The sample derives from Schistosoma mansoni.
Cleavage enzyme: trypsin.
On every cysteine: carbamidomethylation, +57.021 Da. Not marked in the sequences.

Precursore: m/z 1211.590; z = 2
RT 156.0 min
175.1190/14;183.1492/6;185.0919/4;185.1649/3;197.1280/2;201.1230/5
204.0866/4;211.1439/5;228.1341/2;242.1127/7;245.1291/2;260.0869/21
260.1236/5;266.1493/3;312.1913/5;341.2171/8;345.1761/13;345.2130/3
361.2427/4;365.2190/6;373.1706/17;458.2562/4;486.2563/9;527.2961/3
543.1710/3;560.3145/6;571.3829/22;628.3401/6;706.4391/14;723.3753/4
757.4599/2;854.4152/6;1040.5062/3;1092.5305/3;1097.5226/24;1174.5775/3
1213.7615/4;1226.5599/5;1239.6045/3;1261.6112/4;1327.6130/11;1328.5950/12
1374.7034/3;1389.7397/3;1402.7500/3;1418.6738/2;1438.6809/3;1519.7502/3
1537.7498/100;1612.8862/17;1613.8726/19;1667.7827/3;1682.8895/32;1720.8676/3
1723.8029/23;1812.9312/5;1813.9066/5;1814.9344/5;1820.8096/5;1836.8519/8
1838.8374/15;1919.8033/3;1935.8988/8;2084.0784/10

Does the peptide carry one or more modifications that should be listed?
The answer is no.

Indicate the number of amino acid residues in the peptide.
The peptide has 22 residues.

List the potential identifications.
1. SGDIIVNGEPITEGWMYGTVQR - 99%

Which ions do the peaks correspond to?
175.1190 is y1, 183.1492 is internal PI-CO, 201.1230 is internal TV, 211.1439 is internal PI, 228.1341 is internal VQ, 260.0869 is b3, 312.1913 is internal PIT, 345.1761 is a4, 373.1706 is b4, 486.2563 is b5, 560.3145 is y5, 723.3753 is y6, 854.4152 is y7, 1040.5062 is y8, 1097.5226 is y9, 1226.5599 is y10, 1327.6130 is y11, 1519.7502 is y13-H2O, 1537.7498 is y13, 1723.8029 is y15, 1820.8096 is y16-NH3

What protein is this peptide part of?
Putative nebulin (A0A5K4ESH2), residues 295 to 316 (other genes whose proteins hold it: 3).

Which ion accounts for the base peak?
m/z 1537.7498, ion y13, the last 13 residues (PITEGWMYGTVQR), charge 1+.